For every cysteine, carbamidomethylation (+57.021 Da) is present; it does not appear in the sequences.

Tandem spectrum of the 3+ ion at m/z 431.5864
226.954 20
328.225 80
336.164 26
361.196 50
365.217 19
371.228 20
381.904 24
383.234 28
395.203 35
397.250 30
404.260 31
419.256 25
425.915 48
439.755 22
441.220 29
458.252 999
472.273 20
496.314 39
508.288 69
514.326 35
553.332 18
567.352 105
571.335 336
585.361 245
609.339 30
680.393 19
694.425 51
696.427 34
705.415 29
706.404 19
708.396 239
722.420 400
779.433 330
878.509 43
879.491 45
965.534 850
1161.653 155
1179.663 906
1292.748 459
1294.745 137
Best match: LK(hib)SVAHLPWR, probability 0.50
Precursor neutral mass: 1291.737 Da
Peak identities:
328.225	b2
361.196	y2
395.203	int SVAH
397.250	b3-H2O
425.915	prec-NH3^3
439.755	y7^2
441.220	y3-NH3
458.252	y3
496.314	b4-H2O
514.326	b4
567.352	b5-H2O
571.335	y4
585.361	b5
694.425	a6
708.396	y5
722.420	b6
779.433	y6
878.509	y7
965.534	y8
1161.653	y9-H2O
1179.663	y9
1292.748	prec

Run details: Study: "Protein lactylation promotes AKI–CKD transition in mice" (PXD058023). The sample was taken from Mus musculus. The study asks whether protein lactylation drives the transition from acute kidney injury to chronic kidney disease in mice. Severe and moderate ischemic AKI models (35 or 25 min bilateral renal ischemia) were compared, and the lactylome of kidney tissue was profiled over time after injury. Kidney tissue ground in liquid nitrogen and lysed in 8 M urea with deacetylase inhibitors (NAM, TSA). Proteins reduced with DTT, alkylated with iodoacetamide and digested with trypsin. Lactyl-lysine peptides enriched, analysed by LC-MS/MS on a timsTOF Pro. Recorded for this sample: material: kidney. Cleavage enzyme: trypsin. The peptides were measured on timsTOF Pro. Fragments with a clear isotope pattern were recalculated as singly charged ions.